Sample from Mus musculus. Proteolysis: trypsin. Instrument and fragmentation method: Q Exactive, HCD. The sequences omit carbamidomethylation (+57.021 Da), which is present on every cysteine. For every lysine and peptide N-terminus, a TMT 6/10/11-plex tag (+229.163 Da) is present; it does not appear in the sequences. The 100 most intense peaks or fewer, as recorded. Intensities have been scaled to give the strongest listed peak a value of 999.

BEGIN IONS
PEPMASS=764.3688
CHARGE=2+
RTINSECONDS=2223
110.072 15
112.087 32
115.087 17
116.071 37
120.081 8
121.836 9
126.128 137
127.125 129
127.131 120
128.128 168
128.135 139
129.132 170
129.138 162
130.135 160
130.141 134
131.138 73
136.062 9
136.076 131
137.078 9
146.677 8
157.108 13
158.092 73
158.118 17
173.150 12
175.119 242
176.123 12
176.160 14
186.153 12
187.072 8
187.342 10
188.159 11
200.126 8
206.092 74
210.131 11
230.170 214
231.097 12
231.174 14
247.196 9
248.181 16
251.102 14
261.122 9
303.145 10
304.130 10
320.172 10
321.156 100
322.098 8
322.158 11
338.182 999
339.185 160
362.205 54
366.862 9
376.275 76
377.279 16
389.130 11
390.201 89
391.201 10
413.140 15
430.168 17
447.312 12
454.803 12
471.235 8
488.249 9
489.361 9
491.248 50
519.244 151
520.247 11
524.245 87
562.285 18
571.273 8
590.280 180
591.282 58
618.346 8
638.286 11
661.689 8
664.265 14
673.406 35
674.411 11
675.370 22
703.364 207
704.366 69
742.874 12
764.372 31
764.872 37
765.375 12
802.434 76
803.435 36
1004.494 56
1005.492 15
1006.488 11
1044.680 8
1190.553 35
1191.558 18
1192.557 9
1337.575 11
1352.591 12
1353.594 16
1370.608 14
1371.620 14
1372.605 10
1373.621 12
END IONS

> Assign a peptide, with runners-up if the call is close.
1) CQ[Deamidated]ALVSDADYR (99%)

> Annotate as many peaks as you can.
{"175.12": "y1", "338.18": "y2", "524.25": "y4", "390.20": "b1", "519.24": "b2", "590.28": "b3", "703.36": "b4", "802.43": "b5", "1004.49": "b7", "1190.55": "b9", "157.11": "y1-H2O", "158.09": "y1-NH3", "320.17": "y2-H2O", "321.16": "y2-NH3", "362.21": "a1", "491.25": "a2", "562.29": "a3", "675.37": "a4", "764.37": "precursor^2+", "187.07": "internal DA", "389.13": "internal SDAD", "112.09": "Imm-R-NH3", "136.08": "Imm-Y", "230.17": "cleaved tag", "126.13": "reporter", "127.13": "reporter", "127.13": "reporter", "128.13": "reporter", "128.14": "reporter", "129.13": "reporter", "129.14": "reporter", "130.14": "reporter", "130.14": "reporter", "131.14": "reporter", "137.08": "Imm-Y M+1", "176.12": "y1 M+1", "231.17": "cleaved tag M+1", "322.16": "y2-NH3 M+1", "339.19": "y2 M+1", "391.20": "b1 M+1", "520.25": "b2 M+1", "591.28": "b3 M+1", "704.37": "b4 M+1", "764.87": "precursor^2+ M+1", "765.38": "precursor^2+ M+2", "803.44": "b5 M+1", "1005.49": "b7 M+1", "1006.49": "b7 M+2", "1191.56": "b9 M+1", "1192.56": "b9 M+2"}